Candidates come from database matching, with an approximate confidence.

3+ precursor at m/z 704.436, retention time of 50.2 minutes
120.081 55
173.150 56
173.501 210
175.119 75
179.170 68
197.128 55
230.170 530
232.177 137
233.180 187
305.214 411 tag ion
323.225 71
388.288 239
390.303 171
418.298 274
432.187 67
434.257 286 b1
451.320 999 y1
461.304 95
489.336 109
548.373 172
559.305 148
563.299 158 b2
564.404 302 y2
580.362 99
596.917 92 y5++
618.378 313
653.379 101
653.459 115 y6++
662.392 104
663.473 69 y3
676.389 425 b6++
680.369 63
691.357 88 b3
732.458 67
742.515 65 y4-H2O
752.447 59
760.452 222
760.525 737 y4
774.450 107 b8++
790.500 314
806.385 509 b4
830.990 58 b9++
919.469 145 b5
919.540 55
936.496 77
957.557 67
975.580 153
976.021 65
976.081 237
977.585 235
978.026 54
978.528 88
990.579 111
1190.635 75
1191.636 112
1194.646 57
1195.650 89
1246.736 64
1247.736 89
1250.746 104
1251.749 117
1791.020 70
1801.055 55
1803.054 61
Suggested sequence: [TMTpro]-EEQDIK[TMTpro]PVIK[TMTpro] - 0.99
Modified residues: a TMTpro tag on the N-terminus, a TMTpro tag on K6 and a TMTpro tag on K10
Molecular formula: C77[13C]21H166N16[15N]6O27
Calculated mass: 2110.2819 Da
Explained intensity: 43%
Backbone bonds with an ion: 9 of 9
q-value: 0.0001
Taxon: Rattus norvegicus
Neutral mass: 2110.286 Da
Residues the ladder does not order: none

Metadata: Species sampled: Rattus norvegicus. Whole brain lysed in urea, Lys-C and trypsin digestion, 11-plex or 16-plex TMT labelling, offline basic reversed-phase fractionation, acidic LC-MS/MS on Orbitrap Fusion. The sample: material: whole brain. Cleaved with trypsin. Fragmentation by HCD; spectra measured on Orbitrap Fusion.